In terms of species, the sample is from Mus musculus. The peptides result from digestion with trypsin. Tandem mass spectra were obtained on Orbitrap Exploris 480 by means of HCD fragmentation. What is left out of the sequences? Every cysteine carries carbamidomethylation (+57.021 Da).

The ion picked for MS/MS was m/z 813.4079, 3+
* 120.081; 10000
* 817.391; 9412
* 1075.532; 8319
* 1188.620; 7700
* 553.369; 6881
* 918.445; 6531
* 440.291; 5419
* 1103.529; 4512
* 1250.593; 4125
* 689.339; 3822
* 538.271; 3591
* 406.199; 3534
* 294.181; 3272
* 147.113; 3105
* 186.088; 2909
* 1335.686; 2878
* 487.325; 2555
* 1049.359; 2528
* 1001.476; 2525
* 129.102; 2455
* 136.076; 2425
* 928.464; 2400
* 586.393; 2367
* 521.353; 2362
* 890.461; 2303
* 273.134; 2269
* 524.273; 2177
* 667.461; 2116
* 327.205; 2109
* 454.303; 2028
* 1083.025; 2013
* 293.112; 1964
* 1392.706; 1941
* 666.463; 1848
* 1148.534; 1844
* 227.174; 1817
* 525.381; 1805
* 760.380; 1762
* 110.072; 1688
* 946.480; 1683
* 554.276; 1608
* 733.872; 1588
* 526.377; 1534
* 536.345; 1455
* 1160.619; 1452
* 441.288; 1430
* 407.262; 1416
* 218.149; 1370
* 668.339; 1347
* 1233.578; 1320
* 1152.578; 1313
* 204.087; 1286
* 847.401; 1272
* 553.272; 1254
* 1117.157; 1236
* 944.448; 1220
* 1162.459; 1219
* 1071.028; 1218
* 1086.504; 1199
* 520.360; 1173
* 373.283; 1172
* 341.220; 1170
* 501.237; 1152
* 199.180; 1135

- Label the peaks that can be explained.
  y1: 147.113
y2: 218.149
y6: 689.339
y7: 760.380
y8: 817.391
y9: 918.445
y11: 1103.529
y12: 1250.593
b2: 186.088
b8: 928.464
b9: 1075.532
b9(2+): 538.271
b10: 1188.620
b11: 1335.686
b11(2+): 668.339
b12: 1392.706
y1-H2O: 129.102
y11-NH3: 1086.504
y12-NH3: 1233.578
a10: 1160.619
imm F: 120.081

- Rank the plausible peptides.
  GQLFRPDNFIFGQTGAGNNWAK (almost certain)

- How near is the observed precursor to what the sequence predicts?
  From the calculated m/z, 813.4049, an error of +3.7 ppm follows.